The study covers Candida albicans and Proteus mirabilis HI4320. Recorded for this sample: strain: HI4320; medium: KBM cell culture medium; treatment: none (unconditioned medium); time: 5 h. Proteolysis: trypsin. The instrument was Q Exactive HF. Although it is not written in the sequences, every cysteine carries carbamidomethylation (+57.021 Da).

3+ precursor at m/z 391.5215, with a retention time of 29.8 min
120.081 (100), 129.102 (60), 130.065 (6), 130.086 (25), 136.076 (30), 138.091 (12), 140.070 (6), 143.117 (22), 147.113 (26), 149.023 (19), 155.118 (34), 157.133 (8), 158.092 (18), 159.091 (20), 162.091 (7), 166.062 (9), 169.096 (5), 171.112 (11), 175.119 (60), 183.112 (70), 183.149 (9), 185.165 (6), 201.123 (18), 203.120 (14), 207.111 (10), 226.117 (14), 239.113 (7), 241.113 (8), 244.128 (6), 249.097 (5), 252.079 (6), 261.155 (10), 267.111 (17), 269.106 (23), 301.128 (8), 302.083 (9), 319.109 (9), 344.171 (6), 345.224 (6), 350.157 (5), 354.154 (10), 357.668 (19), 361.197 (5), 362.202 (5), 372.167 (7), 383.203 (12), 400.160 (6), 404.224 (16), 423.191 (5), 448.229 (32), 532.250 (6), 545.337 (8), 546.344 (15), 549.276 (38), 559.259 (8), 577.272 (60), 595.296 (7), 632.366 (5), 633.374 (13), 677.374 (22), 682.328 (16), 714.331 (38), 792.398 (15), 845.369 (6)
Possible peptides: {"EVVMHESWR": "99%"}
Theoretical neutral mass: 1171.5444 Da | Bond coverage: 6 of 8 | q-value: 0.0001 | Species: Proteus mirabilis | Measured neutral mass: 1171.543 Da
Assigned peaks: y1-NH3 = 158.092, imm(W) = 159.091, y1 = 175.119, a2 = 201.123, y2-NH3 = 344.171, y5 2+ = 357.668, y2 = 361.197, y6 2+ = 423.191, y3 = 448.229, y4-H2O = 559.259, y4 = 577.272, y5 = 714.331, y6 = 845.369